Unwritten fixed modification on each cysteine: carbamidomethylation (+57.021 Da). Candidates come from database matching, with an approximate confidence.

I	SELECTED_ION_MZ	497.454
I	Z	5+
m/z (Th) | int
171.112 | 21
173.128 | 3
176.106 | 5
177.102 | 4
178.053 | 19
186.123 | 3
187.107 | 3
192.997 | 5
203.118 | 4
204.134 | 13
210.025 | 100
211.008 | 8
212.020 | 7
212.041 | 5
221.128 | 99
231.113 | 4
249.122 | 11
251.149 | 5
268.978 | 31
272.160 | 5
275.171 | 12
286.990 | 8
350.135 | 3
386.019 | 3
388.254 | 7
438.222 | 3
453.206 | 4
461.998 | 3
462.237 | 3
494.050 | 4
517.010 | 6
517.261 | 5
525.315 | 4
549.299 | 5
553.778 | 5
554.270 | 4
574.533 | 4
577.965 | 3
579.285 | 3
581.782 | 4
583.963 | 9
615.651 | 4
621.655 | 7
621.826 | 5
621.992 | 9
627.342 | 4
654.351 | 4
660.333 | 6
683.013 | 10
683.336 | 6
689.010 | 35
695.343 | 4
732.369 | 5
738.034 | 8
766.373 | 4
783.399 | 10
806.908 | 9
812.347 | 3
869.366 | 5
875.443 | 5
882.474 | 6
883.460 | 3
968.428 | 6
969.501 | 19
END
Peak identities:
- y(2) +GK, 204.134
- y(3) +A, 275.171
- y(4) +L, 388.254
- y(5) +H, 525.315
- y(6) +E, 654.351
- y(7) +E, 783.399
- y(8) +V, 882.474
- y(9) +S, 969.501
- y(10)++ +K, 549.299
- y(12)++ +GV, 627.342
- y(15)++ +TEE, 806.908
- y(16)++ +H, 875.443
- y(16)+++, 583.963
- y(17)+++ +L, 621.655
- y(19)+++ +SD, 689.010
- y(20)+++ +F, 738.034
- b(2) +AV, 171.112
- b(3) +T, 272.160
- y(2)-H2O, 186.123
- y(2)-NH3, 187.107
- y(7)-NH3, 766.373
- prec-NH3^5, 494.050
- int(FSD), 350.135
- int(SDLH), 453.206
- y(17)+++ isotope, 621.992
Peptide call: AVTFSDLHTEEGVKSVEEHLAGK (very strong, 99%)
Modifications: none | Formula: C108H171N29O38 | Calculated mass: 2482.2340 Da | Matched intensity: 34% | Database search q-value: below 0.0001 | Observed mass: 2482.234 Da

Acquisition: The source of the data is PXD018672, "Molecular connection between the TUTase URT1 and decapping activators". The sample was obtained from Arabidopsis thaliana. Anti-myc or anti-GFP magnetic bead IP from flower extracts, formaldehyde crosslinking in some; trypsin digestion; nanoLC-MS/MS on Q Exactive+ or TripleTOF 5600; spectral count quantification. For digestion, trypsin was used.